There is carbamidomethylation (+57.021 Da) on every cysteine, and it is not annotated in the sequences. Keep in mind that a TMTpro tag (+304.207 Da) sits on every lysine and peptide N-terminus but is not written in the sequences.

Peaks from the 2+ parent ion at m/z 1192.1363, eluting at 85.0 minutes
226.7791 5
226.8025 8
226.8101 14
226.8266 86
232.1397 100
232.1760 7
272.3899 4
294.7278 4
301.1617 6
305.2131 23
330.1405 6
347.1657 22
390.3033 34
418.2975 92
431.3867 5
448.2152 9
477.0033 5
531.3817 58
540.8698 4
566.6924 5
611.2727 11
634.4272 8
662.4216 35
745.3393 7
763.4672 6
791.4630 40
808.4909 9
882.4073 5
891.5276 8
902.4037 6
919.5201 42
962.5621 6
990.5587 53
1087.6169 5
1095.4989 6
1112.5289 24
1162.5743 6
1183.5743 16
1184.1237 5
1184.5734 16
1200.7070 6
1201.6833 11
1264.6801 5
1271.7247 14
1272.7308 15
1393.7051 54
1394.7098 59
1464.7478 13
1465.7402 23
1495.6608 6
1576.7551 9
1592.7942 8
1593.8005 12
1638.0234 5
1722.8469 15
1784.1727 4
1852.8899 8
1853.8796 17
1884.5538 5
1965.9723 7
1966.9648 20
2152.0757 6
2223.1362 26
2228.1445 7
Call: ILMEQAPIAPIYQYTN[+0.9840]GR (prob. 99%)
Calculated monoisotopic mass: 2382.2578 Da; Precursor error: +0.1 ppm; Share of listed intensity explained: 70%; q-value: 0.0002; Neutral mass: 2382.258 Da
Ions assigned:
232.14,y2
418.30,b1
1394.71,y12 M+1
531.38,b2
1393.71,y12
990.56,b6
919.52,b5
791.46,b4
662.42,b3
390.30,a1
1112.53,y9
305.21,intact tag
347.17,y3
1184.57,y10 M+1
1183.57,y10
1272.73,b9 M+1
1271.72,b9
1464.75,y13
1593.80,y14 M+1
611.27,y5
448.22,y4
891.53,a5
634.43,a3
1852.89,y16
1592.79,y14
1965.97,y17
962.56,a6
1200.71,b8
763.47,a4
1095.50,y9-NH3
902.40,y7
330.14,y3-NH3
1087.62,b7

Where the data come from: Proteins were subjected to digestion with trypsin. Data were collected on Orbitrap Fusion Lumos.